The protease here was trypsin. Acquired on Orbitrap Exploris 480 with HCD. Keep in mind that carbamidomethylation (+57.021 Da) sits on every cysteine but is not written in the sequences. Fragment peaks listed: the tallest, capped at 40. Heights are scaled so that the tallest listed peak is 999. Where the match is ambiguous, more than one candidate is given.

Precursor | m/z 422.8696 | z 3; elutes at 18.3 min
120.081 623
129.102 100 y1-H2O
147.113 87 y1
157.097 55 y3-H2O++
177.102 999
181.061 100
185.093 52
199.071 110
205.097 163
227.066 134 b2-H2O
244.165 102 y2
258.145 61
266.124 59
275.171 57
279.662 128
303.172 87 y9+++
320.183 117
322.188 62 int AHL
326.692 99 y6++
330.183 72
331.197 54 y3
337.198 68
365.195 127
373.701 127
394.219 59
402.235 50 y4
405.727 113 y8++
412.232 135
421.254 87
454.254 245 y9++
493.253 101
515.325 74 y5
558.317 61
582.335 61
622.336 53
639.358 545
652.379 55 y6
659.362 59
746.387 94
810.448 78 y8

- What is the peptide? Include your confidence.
  EDDPSAHLASPK
Confidence: 99%